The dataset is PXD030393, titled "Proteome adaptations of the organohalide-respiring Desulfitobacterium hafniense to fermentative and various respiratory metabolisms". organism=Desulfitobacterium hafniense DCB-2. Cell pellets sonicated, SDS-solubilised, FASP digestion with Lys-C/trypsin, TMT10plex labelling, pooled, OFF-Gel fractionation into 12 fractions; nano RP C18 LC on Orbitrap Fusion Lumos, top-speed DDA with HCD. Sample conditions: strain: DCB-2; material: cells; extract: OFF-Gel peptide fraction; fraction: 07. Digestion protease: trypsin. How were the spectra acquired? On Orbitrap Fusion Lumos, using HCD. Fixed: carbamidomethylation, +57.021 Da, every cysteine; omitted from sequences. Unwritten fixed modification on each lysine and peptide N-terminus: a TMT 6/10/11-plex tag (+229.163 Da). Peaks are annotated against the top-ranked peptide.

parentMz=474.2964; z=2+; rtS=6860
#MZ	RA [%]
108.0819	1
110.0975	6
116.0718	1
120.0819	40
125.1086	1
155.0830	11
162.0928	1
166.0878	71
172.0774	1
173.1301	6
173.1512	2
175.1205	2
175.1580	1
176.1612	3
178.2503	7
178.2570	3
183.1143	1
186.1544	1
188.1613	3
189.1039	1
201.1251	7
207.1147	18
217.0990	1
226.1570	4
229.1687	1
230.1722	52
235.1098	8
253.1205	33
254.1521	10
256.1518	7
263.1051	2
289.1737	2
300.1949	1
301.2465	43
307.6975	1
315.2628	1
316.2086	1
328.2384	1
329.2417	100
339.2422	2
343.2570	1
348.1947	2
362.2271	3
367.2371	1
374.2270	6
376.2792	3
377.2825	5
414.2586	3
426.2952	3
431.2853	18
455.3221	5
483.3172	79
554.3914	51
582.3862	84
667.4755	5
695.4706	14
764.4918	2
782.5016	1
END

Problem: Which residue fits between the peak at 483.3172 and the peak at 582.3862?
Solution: Subtraction gives 99.0690, which matches the residue mass of valine (V) (99.0684).

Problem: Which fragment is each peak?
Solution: 166.0878 -> y1 +F | 253.1205 -> y2 +S | 329.2417 -> b1 +V | 426.2952 -> b2 +P | 483.3172 -> b3 +G | 582.3862 -> b4 +V | 695.4706 -> b5 +L | 782.5016 -> b6 +S | 235.1098 -> y2-H2O | 348.1947 -> y3-H2O | 764.4918 -> b6-H2O | 301.2465 -> a1 | 455.3221 -> a3 | 554.3914 -> a4 | 667.4755 -> a5 | 155.0830 -> int(PG) | 173.1301 -> int(LS-CO) | 183.1143 -> int(LS-H2O) | 201.1251 -> int(LS) | 254.1521 -> int(PGV) | 300.1949 -> int(VLS) | 367.2371 -> int(PGVL) | 120.0819 -> Imm-F | 230.1722 -> tag ion

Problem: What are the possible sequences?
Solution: {"VPGVLSF": "98%"}

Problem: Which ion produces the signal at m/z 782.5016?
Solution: The ion b6 gives the peak at m/z 782.5016; it corresponds to the first 6 residues (VPGVLS), charge 1+.

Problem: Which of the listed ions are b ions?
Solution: b1, b2, b3, b4, b5 and b6.

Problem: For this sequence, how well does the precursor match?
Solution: The error is +9.7 ppm, given a calculated m/z of 474.2918.